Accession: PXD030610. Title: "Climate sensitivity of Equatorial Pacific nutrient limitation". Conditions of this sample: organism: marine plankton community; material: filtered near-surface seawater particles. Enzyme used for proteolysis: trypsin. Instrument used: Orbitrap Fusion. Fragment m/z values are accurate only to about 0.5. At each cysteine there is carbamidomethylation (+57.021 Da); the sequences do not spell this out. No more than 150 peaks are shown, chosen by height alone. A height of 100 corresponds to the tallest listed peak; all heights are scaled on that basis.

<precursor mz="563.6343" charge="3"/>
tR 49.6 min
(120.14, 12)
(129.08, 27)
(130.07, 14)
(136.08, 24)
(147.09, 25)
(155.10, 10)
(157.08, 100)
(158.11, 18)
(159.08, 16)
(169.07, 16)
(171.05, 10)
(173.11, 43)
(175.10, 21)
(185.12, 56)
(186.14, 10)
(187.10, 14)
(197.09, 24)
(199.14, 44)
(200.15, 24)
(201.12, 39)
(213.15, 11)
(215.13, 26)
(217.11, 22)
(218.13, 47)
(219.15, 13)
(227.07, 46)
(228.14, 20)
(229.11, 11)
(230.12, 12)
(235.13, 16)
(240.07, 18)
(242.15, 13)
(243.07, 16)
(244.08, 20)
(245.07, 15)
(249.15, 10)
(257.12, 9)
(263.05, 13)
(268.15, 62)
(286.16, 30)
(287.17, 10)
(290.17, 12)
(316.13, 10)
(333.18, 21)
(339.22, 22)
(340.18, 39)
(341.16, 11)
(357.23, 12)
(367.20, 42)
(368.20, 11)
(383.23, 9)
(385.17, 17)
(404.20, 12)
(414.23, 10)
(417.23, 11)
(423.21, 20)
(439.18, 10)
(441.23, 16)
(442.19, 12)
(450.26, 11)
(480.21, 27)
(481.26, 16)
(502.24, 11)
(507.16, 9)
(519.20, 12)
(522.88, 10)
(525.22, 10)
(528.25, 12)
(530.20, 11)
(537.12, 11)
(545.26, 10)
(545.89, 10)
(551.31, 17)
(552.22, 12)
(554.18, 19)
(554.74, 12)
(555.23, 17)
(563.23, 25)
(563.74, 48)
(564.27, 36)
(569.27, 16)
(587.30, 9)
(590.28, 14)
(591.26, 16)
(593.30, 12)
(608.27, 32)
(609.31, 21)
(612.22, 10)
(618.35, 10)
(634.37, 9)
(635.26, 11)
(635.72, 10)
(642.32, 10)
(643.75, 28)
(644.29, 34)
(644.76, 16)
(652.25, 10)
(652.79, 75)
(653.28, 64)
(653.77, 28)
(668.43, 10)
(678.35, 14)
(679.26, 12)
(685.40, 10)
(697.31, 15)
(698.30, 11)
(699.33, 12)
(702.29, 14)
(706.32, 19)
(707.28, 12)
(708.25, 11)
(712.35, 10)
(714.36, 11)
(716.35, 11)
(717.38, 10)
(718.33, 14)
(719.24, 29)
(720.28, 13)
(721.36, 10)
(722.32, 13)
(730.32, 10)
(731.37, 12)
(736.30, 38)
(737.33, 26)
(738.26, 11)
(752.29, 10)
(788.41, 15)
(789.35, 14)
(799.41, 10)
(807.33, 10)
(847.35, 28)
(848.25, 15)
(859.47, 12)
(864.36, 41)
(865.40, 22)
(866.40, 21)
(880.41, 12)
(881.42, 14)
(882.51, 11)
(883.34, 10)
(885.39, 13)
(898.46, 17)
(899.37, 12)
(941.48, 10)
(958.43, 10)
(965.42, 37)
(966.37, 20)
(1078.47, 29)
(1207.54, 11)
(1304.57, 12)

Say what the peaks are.
147.09 = y(1), 218.13 = y(2), 333.18 = y(3), 480.21 = y(4), 608.27 = y(5), 736.30 = y(6), 864.36 = y(7), 965.42 = y(8), 1078.47 = y(9), 1207.54 = y(10), 1304.57 = y(11), 652.79 = y(11)^2, 702.29 = y(12)^2, 185.12 = b(2), 286.16 = b(3), 385.17 = b(4), 129.08 = y(1)-H2O, 201.12 = y(2)-NH3, 316.13 = y(3)-NH3, 590.28 = y(5)-H2O, 591.26 = y(5)-NH3, 718.33 = y(6)-H2O, 268.15 = b(3)-H2O, 367.20 = b(4)-H2O, 593.30 = b(6)-H2O, 157.08 = a(2), 120.14 = Imm-F, 368.20 = b(4)-H2O M+1, 865.40 = y(7) M+1, 966.37 = y(8) M+1

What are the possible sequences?
1. ALTVPELTQQQFDAK, 0.99

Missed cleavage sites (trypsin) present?
None.

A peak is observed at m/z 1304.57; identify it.
The peak at m/z 1304.57 is the ion y(11), which here means the last 11 residues (PELTQQQFDAK), charge 1+.

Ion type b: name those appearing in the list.
b2, b3 and b4.

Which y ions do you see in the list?
y1, y2, y3, y4, y5, y6, y7, y8, y9, y10, y11 and y12.